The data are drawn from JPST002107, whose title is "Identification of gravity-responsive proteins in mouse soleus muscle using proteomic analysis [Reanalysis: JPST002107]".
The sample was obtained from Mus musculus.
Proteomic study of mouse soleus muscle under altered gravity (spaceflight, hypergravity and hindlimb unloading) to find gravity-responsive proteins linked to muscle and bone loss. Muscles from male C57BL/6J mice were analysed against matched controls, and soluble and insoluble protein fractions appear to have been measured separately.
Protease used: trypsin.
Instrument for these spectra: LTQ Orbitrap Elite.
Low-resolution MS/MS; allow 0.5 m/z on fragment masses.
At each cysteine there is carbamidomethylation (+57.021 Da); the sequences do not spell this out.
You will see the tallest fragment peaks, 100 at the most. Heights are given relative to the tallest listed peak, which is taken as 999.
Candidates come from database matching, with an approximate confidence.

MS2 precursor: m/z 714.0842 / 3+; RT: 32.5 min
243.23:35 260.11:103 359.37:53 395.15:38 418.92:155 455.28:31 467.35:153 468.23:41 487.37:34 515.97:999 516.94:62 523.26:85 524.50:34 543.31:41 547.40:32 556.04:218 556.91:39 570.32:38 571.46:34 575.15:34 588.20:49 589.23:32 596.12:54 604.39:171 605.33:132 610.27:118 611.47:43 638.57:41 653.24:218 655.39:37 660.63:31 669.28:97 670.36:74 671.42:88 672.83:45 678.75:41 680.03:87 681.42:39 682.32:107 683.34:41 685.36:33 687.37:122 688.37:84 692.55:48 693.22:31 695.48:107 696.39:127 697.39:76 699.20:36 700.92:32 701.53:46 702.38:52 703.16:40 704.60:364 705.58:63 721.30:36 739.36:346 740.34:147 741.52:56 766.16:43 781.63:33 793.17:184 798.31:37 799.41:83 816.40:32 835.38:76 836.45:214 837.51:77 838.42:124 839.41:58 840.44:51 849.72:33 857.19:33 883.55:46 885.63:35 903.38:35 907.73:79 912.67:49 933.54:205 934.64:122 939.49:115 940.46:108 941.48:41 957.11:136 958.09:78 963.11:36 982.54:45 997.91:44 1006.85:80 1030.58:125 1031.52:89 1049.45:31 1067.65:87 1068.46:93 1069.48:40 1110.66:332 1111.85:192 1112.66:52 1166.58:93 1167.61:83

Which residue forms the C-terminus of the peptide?
Residue: lysine (K).

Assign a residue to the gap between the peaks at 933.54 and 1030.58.
Delta = 97.04; match: proline (P) (residue mass 97.05).

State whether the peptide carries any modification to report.
Modifications to report: none.

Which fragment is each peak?
543.31 is y5 | 739.36 is y7 +PV | 836.45 is y8 +P | 418.92 is y8++ | 933.54 is y9 +P | 467.35 is y9++ | 1030.58 is y10 +P | 515.97 is y10++ | 793.17 is y15++ | 957.11 is y18++ +VTK | 781.63 is b7 | 1110.66 is b10 +EEA | 556.04 is b10++ | 604.39 is b11++ +P | 799.41 is b15++ | 653.24 is b12++ or b6 | 671.42 is y13-H2O++ or y19+++ | 740.34 is y7 iso1 | 837.51 is y8 iso1 | 934.64 is y9 iso1 | 1031.52 is y10 iso1 | 1111.85 is b10 iso1

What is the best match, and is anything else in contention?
{"KVVTKPKEEAPPPPVPEVAK": "almost certain"}

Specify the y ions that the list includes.
y5, y7, y8, y9, y10, y15 and y18.

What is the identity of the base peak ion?
m/z 515.97 corresponds to y10++, i.e. the last 10 residues (PPPPVPEVAK), charge 2+.